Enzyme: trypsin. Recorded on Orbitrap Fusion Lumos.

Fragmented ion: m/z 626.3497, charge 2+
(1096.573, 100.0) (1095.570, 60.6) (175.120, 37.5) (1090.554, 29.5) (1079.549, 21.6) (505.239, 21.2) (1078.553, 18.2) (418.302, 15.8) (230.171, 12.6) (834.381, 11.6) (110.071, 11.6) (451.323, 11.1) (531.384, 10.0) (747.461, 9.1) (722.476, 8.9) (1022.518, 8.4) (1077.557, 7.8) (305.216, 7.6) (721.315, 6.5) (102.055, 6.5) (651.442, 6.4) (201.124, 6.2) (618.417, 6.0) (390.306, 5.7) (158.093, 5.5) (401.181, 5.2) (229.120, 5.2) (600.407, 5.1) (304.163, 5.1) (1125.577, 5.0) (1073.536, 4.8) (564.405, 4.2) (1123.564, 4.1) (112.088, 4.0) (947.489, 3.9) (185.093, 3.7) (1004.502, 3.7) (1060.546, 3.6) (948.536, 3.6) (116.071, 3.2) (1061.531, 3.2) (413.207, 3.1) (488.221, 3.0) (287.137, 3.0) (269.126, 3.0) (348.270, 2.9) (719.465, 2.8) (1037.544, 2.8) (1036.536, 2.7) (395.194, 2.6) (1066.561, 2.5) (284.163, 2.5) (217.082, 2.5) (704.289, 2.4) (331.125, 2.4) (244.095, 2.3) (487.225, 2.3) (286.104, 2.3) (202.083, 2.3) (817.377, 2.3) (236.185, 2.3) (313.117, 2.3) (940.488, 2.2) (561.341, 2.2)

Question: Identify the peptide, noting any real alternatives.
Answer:
- [TMTpro]-LLSESNER	secure, 98%

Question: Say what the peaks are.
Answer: y1+ (175.120) | y2+ (304.163) | y4+ (505.239) | y6+ (721.315) | b1+ (418.302) | b2+ (531.384) | b3+ (618.417) | b4+ (747.461) | b6+ (948.536) | y1-NH3+ (158.093) | y2-NH3+ (287.137) | y3-NH3+ (401.181) | y4-H2O+ (487.225) | y6-NH3+ (704.289) | y7-NH3+ (817.377) | b3-H2O+ (600.407) | b7-NH3+ (1060.546) | a1+ (390.306) | a4+ (719.465) | internal-ESN-H2O (313.117) | internal-ESN (331.125) | imm. E (102.055) | imm. R-NH3 (112.088) | whole tag (305.216)

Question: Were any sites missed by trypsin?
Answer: The peptide contains none.

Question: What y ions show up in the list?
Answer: y1, y2, y4 and y6.

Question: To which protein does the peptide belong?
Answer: Liprin-alpha-3 (Ppfia3, P60469), residues 437 to 444; it is shared, with other genes numbering 3.